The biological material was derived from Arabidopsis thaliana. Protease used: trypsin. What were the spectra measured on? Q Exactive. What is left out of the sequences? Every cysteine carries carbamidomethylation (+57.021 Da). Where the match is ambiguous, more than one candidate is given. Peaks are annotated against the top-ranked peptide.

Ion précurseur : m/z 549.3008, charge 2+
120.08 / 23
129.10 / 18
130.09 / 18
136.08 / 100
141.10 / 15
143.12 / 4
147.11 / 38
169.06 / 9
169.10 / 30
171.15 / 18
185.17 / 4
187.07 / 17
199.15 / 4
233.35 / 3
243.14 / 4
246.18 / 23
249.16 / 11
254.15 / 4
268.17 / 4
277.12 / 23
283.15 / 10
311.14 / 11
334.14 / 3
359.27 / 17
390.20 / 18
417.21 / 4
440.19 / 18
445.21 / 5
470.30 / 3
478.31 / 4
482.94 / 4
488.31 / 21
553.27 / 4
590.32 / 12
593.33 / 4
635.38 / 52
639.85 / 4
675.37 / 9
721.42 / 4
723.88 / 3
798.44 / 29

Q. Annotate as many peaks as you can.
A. 147.11 -> y1; 246.18 -> y2; 359.27 -> y3; 488.31 -> y4; 635.38 -> y5; 798.44 -> y6; 187.07 -> b2; 129.10 -> y1-H2O; 130.09 -> y1-NH3; 470.30 -> y4-H2O; 169.06 -> b2-H2O; 445.21 -> b4-H2O; 243.14 -> int(EI); 277.12 -> int(FE); 283.15 -> int(YF-CO); 311.14 -> int(YF); 390.20 -> int(FEI); 440.19 -> int(YFE); 120.08 -> imm(F); 136.08 -> imm(Y)

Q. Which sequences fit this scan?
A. EGLYFEIVK (secure)